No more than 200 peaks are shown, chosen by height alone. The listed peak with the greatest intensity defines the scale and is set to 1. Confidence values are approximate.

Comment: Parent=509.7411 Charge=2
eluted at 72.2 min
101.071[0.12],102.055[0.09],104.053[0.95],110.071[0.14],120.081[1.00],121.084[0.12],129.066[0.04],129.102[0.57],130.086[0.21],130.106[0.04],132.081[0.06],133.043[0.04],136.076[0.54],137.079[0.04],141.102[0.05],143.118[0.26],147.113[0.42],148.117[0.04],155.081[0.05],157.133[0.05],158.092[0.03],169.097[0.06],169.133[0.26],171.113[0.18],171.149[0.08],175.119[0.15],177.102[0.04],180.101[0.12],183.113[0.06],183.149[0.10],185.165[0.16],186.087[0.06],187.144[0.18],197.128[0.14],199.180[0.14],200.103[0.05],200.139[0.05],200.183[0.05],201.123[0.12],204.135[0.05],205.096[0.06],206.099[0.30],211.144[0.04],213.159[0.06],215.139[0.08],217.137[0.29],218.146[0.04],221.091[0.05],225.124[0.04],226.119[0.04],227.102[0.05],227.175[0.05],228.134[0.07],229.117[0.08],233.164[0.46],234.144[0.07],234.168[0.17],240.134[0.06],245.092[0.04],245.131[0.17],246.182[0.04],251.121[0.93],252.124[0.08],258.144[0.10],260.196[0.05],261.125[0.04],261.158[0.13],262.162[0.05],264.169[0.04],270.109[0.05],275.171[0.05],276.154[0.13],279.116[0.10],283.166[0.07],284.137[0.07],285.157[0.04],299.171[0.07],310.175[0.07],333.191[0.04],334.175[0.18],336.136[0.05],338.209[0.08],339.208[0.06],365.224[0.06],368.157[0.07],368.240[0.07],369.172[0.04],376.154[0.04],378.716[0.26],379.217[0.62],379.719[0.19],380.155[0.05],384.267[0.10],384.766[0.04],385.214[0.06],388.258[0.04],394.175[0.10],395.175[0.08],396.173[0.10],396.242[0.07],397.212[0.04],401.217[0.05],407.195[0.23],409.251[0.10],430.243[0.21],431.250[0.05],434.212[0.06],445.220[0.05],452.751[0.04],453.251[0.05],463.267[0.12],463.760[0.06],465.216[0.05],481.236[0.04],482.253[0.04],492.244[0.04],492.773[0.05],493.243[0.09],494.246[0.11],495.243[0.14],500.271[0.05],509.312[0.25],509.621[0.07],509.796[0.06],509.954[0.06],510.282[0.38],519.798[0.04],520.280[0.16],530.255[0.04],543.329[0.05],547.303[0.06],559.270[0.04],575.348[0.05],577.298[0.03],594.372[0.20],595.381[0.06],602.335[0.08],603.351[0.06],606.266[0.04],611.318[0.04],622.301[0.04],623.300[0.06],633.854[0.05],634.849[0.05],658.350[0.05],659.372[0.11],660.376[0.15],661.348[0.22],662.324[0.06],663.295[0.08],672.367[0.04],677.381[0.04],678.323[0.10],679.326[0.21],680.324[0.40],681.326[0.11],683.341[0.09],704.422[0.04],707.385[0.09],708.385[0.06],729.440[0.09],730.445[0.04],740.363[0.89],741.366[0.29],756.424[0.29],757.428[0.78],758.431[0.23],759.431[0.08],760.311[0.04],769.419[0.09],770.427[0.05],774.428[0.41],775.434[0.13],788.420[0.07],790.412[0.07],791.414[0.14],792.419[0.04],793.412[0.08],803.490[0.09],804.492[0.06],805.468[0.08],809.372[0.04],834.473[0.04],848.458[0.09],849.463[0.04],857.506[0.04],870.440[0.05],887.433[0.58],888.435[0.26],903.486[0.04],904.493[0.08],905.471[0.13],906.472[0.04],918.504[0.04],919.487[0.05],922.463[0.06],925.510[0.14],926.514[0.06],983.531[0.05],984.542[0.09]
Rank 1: MFGYLMEK
Match probability: 99%
Formula: C47H71N9O12S2 | Explained intensity: 33% | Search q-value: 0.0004
What each peak is:
* 102.055 = imm. E
* 104.053 = imm. M
* 120.081 = imm. F
* 121.084 = imm. F isotope
* 129.102 = y1-H2O
* 130.086 = y1-NH3
* 130.106 = y1-H2O isotope
* 136.076 = imm. Y
* 137.079 = imm. Y isotope
* 147.113 = y1
* 148.117 = y1 isotope
* 251.121 = a2
* 252.124 = a2 isotope
* 258.144 = y2-H2O
* 276.154 = y2
* 279.116 = b2
* 334.175 = internal-GYL
* 336.136 = b3
* 368.157 = internal-FGY
* 407.195 = y3
* 465.216 = internal-GYLM
* 520.280 = y4
* 683.341 = y5
* 740.363 = y6
* 741.366 = y6 isotope
* 887.433 = y7
* 888.435 = y7 isotope
Probably co-isolated: IFPGDVLGAK [z=2] - b2 261.158, y3 275.171, y7 659.372, y8 756.424, y9 903.486

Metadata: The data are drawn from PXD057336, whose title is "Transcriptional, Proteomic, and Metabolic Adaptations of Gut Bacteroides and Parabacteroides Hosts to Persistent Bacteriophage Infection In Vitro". The protease here was trypsin. These are HCD spectra acquired on Orbitrap Exploris 480.